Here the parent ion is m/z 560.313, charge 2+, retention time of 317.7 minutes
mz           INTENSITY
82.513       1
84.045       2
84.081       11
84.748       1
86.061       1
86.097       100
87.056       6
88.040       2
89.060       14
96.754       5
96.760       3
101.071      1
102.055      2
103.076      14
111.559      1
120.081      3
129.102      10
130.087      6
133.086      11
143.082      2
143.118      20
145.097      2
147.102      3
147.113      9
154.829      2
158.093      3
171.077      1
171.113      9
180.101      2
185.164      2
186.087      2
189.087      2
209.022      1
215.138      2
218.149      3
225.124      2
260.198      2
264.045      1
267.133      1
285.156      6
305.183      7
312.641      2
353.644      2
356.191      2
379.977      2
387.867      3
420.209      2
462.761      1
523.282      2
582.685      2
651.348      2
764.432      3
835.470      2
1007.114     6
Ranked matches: {"GLNAIQTQFK": "99%"}
Chemical formula: C50H82N14O15
Theoretical neutral mass: 1118.6084 Da
Cleavages seen: 6 of 9
Measured neutral mass: 1118.611 Da
Annotated peaks: 86.097 is imm(L/I); 143.118 is a2+; 84.081 is imm(K-NH3); 129.102 is y1-H2O+; 147.113 is y1+; 171.113 is b2+; 130.087 is y1-NH3+; 87.056 is imm(N); 285.156 is b3+; 764.432 is y6+; 120.081 is imm(F); 158.093 is internal-NA-CO; 356.191 is b4+; 651.348 is y5+; 523.282 is y4+; 835.470 is y7+; 84.045 is imm(Q-NH3); 186.087 is internal-NA; 101.071 is imm(Q)

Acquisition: The sample is from Trichoplax sp. H2. Conditions of this sample: material: whole animals. Cleavage enzyme: trypsin. The instrument in this experiment was Q Exactive; ions were fragmented by HCD.